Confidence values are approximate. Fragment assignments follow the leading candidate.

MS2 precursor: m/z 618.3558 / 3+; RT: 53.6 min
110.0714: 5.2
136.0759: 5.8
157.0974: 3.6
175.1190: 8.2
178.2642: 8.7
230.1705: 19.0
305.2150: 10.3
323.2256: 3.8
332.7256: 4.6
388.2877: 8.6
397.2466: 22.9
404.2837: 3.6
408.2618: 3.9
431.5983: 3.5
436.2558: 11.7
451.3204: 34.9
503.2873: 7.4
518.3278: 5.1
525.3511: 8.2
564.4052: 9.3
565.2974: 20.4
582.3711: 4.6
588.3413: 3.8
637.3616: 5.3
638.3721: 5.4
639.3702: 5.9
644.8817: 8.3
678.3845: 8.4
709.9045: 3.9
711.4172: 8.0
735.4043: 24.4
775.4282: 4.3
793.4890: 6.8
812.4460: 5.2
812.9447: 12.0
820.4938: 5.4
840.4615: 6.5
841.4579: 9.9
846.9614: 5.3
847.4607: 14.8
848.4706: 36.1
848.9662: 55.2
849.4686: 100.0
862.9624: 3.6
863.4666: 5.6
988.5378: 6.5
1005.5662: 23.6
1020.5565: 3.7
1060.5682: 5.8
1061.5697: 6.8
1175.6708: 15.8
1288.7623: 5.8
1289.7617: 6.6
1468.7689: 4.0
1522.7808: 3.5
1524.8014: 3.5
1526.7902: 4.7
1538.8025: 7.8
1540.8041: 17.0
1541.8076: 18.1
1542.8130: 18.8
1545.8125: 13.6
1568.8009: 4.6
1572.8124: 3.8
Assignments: {"175.1190": "y1", "332.7256": "y3++", "793.4890": "y4", "397.2466": "y4++", "1005.5662": "y6", "503.2873": "y6++", "1175.6708": "y8", "588.3413": "y8++", "1288.7623": "y9", "644.8817": "y9++", "436.2558": "b1", "565.2974": "b2", "678.3845": "b3", "735.4043": "b4", "1060.5682": "b7", "988.5378": "y6-NH3", "408.2618": "a1", "305.2150": "tag ion", "1061.5697": "b7 iso1", "1289.7617": "y9 iso1"}
Top candidate: [TMTpro]-MEIGLPDEK[TMTpro]GR, firm, 99%
Modified residues: a TMTpro tag on the N-terminus and a TMTpro tag on K9
Elemental formula: C68[13C]14H139N17[15N]4O24S
Monoisotopic mass: 1852.0374 Da
Explained intensity: 29%
Cleavages seen: 8 of 10
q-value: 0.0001
Protein: Vesicle-fusing ATPase (Nsf, P46460)
Position in protein: 393-403
Taxon: Mus musculus
Observed mass: 1852.046 Da
Stretches of unproven order: P6-D7, K9-G10

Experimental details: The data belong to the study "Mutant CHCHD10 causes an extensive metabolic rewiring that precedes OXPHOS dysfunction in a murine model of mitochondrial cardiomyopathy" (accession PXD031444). The sample was prepared from Mus musculus. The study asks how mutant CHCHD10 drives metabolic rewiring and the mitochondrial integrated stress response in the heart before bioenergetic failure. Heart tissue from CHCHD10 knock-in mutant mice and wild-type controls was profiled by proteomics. Sample details: material: heart. Protease used: trypsin. Note that the data were acquired on Orbitrap Fusion Lumos with HCD fragmentation.